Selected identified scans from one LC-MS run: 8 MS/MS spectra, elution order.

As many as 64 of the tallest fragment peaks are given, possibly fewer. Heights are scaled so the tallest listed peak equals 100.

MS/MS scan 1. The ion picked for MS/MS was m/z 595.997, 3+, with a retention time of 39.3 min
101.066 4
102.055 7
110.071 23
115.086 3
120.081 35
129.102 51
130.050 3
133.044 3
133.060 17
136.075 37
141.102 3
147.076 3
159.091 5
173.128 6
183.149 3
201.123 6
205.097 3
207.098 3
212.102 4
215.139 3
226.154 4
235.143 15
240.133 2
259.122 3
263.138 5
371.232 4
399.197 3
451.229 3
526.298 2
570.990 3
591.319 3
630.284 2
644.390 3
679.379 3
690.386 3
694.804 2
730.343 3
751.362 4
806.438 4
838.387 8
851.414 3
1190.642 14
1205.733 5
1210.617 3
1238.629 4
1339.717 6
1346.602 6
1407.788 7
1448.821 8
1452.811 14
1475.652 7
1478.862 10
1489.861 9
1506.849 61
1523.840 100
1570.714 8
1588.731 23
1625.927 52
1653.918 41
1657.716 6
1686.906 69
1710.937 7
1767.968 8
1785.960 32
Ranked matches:
#1 VYALKRQGRTLYGFGG (0.90)
Mods: none
Neutral mass: 1784.969 Da
Peak labels: y2 (133.060), y12 (1339.717), y13 (1452.811), y14 (1523.840), y15 (1686.906), b2 (263.138), b13 (1506.849), b14 (1653.918), b15 (1710.937), a2 (235.143), a13 (1478.862), a14 (1625.927), p (1785.960), int. GF (205.097), int. TL (215.139), F immonium (120.081), Y immonium (136.075)

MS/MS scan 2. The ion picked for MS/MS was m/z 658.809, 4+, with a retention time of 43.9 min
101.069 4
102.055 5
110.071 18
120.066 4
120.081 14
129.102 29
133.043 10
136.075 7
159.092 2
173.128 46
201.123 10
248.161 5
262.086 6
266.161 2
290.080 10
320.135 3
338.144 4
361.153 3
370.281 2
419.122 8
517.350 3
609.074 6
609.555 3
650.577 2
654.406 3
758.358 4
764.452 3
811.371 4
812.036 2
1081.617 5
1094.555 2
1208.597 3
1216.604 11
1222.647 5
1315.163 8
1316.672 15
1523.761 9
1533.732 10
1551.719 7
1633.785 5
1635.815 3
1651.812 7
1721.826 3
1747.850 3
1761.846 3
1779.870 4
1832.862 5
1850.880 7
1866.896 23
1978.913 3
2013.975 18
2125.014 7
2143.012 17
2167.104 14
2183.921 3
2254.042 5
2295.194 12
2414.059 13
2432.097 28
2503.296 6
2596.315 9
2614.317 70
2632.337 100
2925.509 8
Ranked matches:
#1 SIC[+57.0215]EEFSQQADDKGC[+57.0215]FRQVVKT (0.90)
Mods: carbamidomethylation on C3 and carbamidomethylation on C15
Neutral mass: 2631.207 Da
Peak labels: y1 (120.066), y2 (248.161), y13 (1523.761), y14 (1651.812), y15 (1779.870), y16 (1866.896), y17 (2013.975), y18 (2143.012), y20 (2432.097), y20^3 (811.371), b2 (201.123), b3 (361.153), y1-H2O (102.055), y14-H2O (1633.785), y15-H2O (1761.846), y18-H2O (2125.014), y19-H2O (2254.042), y20-H2O (2414.059), a2 (173.128), int. C[+57.0215]EE (419.122), Q immonium (101.069), F immonium (120.081), C(cam) immonium (133.043)

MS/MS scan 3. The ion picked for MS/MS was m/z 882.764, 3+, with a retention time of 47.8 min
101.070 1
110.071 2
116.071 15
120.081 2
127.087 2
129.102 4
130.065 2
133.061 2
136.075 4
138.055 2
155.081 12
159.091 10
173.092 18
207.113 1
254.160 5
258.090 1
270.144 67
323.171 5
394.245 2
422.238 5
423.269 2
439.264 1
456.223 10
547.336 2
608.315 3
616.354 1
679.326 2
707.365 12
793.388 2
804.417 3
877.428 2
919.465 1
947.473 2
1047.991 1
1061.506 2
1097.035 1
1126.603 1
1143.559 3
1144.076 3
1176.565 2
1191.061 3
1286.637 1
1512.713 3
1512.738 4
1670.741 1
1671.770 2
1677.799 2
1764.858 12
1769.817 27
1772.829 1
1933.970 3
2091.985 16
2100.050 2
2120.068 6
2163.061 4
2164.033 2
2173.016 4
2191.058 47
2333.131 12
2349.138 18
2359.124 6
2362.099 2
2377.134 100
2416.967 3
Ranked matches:
#1 RPPPVC[+57.0215]PPPKC[+57.0215]PEPC[+57.0215]PPQVWPGP (0.99)
Mods: carbamidomethylation on C6, carbamidomethylation on C11 and carbamidomethylation on C15
Neutral mass: 2645.270 Da
Peak labels: y1 (116.071), y2 (173.092), y3 (270.144), y4 (456.223), b2 (254.160), b5 (547.336), b6 (707.365), b7 (804.417), b11 (1286.637), b13 (1512.738), b15 (1769.817), b18 (2091.985), b19 (2191.058), b20 (2377.134), y2-H2O (155.081), b20-H2O (2359.124), a19 (2163.061), a20 (2349.138), int. C[+57.0215]P (258.090), int. PPQ (323.171), int. PPQV (422.238), int. PPQVW (608.315), int. PC[+57.0215]PPQV (679.326), Q immonium (101.070), W immonium (159.091)

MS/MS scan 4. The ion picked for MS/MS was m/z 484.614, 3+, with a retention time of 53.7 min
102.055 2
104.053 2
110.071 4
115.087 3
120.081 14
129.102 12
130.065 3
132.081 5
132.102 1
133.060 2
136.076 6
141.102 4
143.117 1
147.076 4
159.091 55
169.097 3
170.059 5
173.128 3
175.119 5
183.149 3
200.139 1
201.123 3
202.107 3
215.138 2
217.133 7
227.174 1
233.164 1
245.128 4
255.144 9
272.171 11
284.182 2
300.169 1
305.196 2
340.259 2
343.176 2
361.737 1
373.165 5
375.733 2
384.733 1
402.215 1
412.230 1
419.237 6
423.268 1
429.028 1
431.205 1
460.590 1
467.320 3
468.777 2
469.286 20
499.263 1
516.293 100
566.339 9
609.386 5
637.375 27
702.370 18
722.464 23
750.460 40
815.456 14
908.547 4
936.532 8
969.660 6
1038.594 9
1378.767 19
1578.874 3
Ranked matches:
#1 ARLQPALWPFPR (0.99)
Mods: none
Neutral mass: 1450.820 Da
Peak labels: y1 (175.119), y2 (272.171), y3 (419.237), y4 (516.293), y5 (702.370), y6 (815.456), b4 (469.286), b5 (566.339), b6 (637.375), b7 (750.460), b7^2 (375.733), b8 (936.532), b8^2 (468.777), y2-NH3 (255.144), y3-NH3 (402.215), y4-NH3 (499.263), y5-NH3^2 (343.176), a7 (722.464), a8 (908.547), int. PA-CO (141.102), int. PA (169.097), int. PF-CO (217.133), int. PF (245.128), int. LW (300.169), int. WPF (431.205), F immonium (120.081), W immonium (159.091)

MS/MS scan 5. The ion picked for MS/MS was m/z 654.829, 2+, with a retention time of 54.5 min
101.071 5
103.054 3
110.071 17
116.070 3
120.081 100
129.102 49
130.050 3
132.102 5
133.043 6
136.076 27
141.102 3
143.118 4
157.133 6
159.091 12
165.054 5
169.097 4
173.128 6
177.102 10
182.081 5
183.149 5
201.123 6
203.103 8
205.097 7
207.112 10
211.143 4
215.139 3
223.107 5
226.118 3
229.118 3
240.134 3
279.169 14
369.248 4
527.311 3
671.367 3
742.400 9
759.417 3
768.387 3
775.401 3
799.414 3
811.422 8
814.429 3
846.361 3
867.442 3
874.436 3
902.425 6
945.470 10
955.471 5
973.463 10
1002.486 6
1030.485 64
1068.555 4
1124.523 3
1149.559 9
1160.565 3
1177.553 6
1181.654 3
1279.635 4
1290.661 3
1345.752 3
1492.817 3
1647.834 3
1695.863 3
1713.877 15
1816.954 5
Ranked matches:
#1 ALWRGSAC[+57.0215]AGFL (0.99)
Mods: carbamidomethylation on C8
Neutral mass: 1307.643 Da
Peak labels: y1 (132.102), y2 (279.169), y10 (1124.523), b4 (527.311), b6 (671.367), b7 (742.400), b8 (902.425), b9 (973.463), b10 (1030.485), b11 (1177.553), a2 (157.133), a8 (874.436), a9 (945.470), a10 (1002.486), a11 (1149.559), int. GF-CO (177.102), int. GF (205.097), F immonium (120.081), C(cam) immonium (133.043), W immonium (159.091)

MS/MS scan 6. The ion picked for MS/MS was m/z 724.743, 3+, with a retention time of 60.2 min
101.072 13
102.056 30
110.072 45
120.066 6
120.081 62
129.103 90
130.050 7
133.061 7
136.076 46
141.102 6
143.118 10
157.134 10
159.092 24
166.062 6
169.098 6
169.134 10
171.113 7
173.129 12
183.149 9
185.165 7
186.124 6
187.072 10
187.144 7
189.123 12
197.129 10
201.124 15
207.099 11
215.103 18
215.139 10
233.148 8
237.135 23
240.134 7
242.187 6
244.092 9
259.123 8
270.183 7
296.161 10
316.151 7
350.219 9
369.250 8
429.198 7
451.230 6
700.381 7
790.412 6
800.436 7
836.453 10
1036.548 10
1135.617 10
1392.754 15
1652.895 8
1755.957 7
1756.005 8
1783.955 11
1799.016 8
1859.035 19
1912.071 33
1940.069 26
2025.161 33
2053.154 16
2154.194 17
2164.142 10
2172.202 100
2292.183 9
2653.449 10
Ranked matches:
#1 [+42.0106]-ATVDLEKLRMSGAGKAIGVLT (0.90)
Mods: acetylation on the N-terminus
Neutral mass: 2171.207 Da
Peak labels: y1 (120.066), y2 (233.148), y18 (1859.035), b2 (215.103), b4 (429.198), b15^2 (800.436), b17 (1783.955), b19 (1940.069), b20 (2053.154), y1-H2O (102.056), y2-H2O (215.139), b3-H2O (296.161), b16-H2O (1652.895), a19 (1912.071), a20 (2025.161), p (2172.202)

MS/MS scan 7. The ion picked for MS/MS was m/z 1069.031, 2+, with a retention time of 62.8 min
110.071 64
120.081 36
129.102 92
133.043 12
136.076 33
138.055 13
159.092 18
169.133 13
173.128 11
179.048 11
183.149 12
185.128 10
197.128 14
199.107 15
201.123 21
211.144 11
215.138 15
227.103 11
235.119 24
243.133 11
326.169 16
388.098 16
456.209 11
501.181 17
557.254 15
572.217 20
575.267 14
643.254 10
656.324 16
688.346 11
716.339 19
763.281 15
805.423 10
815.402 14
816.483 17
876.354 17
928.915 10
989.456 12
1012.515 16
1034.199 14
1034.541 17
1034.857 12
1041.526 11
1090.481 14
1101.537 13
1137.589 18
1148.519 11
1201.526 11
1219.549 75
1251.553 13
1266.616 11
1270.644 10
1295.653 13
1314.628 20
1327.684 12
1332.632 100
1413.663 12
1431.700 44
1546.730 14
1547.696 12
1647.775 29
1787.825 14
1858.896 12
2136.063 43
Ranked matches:
#1 ELTLC[+57.0215]KGGC[+57.0215]EAIVDTGTSLL (0.90)
Mods: carbamidomethylation on C5 and carbamidomethylation on C9
Neutral mass: 2136.047 Da
Peak labels: b2 (243.133), b10 (1148.519), b11 (1219.549), b12 (1332.632), b13 (1431.700), b14 (1546.730), b15 (1647.775), y7-H2O (688.346), b3-H2O (326.169), b12-H2O (1314.628), b17-H2O (1787.825), a2 (215.138), C(cam) immonium (133.043)

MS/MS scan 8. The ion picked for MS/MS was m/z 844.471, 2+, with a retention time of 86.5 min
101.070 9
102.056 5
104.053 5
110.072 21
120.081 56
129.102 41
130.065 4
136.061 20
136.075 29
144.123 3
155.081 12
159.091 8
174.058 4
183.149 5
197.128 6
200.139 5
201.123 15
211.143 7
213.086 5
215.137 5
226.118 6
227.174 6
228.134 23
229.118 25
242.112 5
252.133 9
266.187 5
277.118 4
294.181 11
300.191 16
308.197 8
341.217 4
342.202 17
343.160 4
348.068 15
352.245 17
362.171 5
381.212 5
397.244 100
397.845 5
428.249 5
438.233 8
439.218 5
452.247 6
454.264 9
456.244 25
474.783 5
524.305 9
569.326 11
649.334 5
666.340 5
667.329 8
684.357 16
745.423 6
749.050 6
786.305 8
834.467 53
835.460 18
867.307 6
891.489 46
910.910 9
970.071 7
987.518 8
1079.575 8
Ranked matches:
#1 DLLNLDLGPPVSGPPLA (0.99)
Mods: none
Neutral mass: 1686.927 Da
Peak labels: y3 (300.191), y4 (397.244), y5 (454.264), y9 (834.467), y10 (891.489), b2 (229.118), b3 (342.202), b4 (456.244), b5 (569.326), b6 (684.357), b4-H2O (438.233), b4-NH3 (439.218), b6-H2O (666.340), b6-NH3 (667.329), a2 (201.123), a4 (428.249), p-H2O^2 (835.460), int. GP (155.081), int. PL-CO (183.149), int. PV (197.128), int. LN-CO (200.139), int. PL (211.143), int. LL (227.174), int. LN (228.134), int. SGP (242.112), int. GPP (252.133), int. PPV (294.181), int. PPL (308.197), int. LLN (341.217), int. NLD (343.160), int. PPVS (381.212)

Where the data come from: The material is from Mus musculus. The study asks whether raised plasma GLP-1 and PYY after bariatric surgery come from changes in gut hormone production. Peptides were profiled in stomach, intestinal regions and pancreas of mice after vertical sleeve gastrectomy or sham surgery. The sample: extract: 80% acetonitrile supernatant, HLB solid phase extraction, reduced and alkylated peptides. No protease was added before measurement. Measurements were performed with Q Exactive as the instrument.